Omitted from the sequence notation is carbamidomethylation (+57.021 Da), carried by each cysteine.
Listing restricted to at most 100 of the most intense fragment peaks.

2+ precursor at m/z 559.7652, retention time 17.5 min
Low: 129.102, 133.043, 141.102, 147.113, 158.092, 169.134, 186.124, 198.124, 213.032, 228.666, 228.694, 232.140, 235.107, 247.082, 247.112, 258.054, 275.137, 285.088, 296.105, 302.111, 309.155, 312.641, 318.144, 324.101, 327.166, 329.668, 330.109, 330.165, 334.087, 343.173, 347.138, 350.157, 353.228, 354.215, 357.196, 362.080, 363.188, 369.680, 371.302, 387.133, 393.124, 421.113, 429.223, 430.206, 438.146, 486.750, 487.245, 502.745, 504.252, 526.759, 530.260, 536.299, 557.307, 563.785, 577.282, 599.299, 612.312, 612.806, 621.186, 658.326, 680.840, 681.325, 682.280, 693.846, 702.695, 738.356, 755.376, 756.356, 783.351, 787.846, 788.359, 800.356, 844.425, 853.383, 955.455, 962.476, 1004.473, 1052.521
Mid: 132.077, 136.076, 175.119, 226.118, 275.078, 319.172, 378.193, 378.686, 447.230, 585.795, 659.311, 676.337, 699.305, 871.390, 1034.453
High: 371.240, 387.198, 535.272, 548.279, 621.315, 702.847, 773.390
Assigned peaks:
mz,ion
175.12,y1
232.14,y2
319.17,y3
447.23,y4
548.28,y5
676.34,y6
773.39,y7
387.20,y7++
844.43,y8
504.25,y9++
800.36,b7
158.09,y1-NH3
429.22,y4-H2O
430.21,y4-NH3
658.33,y6-H2O
659.31,y6-NH3
329.67,y6-H2O++
755.38,y7-H2O
756.36,y7-NH3
378.19,y7-H2O++
378.69,y7-NH3++
318.14,a3
198.12,internal PQ-CO
226.12,internal PQ
235.11,internal YA
309.16,internal PQT-H2O
327.17,internal PQT
136.08,imm(Y)
Best match: [-17.0265]-QYAPQTQSGR (confidence 99%)
Chemical formula: C47H71N15O17
Precursor mass error: +0.5 ppm
Stretches of unproven order: none

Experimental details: Proteolysis was carried out with trypsin. Instrument: Q Exactive HF (fragmentation by HCD).